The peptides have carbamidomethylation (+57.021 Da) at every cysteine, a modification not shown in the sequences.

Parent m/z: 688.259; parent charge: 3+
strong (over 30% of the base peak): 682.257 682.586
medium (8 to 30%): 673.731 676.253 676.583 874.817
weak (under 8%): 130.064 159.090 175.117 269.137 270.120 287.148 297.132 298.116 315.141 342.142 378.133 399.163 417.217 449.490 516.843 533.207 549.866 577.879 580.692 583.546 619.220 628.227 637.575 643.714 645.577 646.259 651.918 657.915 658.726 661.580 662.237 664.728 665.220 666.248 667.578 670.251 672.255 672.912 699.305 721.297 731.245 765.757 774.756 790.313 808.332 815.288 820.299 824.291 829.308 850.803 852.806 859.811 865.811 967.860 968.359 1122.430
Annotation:
y1 +R: 175.117
y4 +GQG: 417.217
y7 +GSC: 721.297
y8 +S: 808.332
y9 +C: 968.359
y10^2 +P: 533.207
y11 +G: 1122.430
y13^2 +D(+37.95)W: 731.245
y14^2 +S: 774.756
y15^2 +V: 824.291
y15^3: 549.866
y16^2 +T: 874.817
y16^3: 583.546
y17^2 +W: 967.860
y17^3: 645.577
b2 +QW: 315.141
y6-H2O: 646.259
y8-H2O: 790.313
y14-H2O^2: 765.757
y15-H2O^2: 815.288
y16-H2O^2: 865.811
b2-H2O: 297.132
b2-NH3: 298.116
b3-NH3: 399.163
a2: 287.148
parent-H2O^3: 682.257
parent-NH3^3: 682.586
immonium W: 159.090
Hits:
* QWTVSDWGPCSGSCGQGR and a calcium ion in place of two protons (+37.947 Da), position not fixed by the fragments | 0.90
Species: Mus musculus

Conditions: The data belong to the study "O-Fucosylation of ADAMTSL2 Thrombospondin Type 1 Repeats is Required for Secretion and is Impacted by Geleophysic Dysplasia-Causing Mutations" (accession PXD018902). The biological material was derived from Mus musculus. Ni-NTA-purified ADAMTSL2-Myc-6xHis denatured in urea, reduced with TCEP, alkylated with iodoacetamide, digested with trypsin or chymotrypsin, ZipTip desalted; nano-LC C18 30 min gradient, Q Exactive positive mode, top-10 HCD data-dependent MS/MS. Conditions of this sample: strain: HEK293T (expression host); material: purified recombinant ADAMTSL2-Myc-6xHis protein. Digestion protease: trypsin. Mass spectrometer Q Exactive, fragmentation HCD.